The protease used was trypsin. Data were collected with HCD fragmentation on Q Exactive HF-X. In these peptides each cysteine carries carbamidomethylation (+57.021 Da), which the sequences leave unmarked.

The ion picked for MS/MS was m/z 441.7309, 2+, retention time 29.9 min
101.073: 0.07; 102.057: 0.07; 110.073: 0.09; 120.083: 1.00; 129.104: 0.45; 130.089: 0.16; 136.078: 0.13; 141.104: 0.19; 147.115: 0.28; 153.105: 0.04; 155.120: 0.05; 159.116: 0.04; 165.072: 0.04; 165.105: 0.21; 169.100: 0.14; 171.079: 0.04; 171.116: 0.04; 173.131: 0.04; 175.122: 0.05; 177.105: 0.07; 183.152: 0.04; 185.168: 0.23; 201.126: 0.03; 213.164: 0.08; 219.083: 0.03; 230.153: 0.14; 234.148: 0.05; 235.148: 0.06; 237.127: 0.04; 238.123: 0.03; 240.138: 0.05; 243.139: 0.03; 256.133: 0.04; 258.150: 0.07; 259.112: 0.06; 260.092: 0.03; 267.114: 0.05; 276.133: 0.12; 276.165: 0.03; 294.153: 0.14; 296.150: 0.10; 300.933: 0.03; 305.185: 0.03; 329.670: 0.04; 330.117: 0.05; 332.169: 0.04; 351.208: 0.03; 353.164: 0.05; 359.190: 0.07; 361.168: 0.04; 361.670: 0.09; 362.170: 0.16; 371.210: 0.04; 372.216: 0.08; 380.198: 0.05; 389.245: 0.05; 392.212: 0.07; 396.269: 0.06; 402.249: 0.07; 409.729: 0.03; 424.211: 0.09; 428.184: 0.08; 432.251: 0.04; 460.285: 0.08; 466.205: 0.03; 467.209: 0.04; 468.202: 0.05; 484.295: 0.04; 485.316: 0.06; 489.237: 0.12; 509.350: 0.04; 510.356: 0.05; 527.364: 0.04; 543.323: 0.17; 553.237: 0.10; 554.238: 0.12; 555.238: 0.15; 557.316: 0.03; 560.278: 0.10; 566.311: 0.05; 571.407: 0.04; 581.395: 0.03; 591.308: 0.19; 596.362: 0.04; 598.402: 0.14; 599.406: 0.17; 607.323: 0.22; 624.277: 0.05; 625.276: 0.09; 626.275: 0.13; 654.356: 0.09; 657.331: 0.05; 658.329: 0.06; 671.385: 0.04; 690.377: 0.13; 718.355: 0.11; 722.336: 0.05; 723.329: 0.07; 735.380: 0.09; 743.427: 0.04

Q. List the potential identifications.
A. FQM[Oxidation]ALEK (almost certain)

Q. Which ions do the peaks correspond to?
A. Q immonium 101.073; E immonium 102.057; F immonium 120.083; y1-H2O 129.104; y1-NH3 130.089; y1 147.115; y2-H2O 258.150; b2-NH3 259.112; b2 276.133; int. M[Oxidation]AL 332.169; y6-H2O(2+) 359.190; y3-NH3 372.216; y3 389.245; parent-CH4SO(2+) 409.729; y4 460.285; y5-CH4SO 543.323; y5 607.323; y6-CH4SO 671.385; y6-NH3 718.355; y6 735.380
Apparently also in the isolation window: KVVISAPASGDM[Oxidation]K (3+, m/z 440.25): y2 294.153; y4 466.205; b5 527.364; y5 553.237; b6 598.402; y6 624.277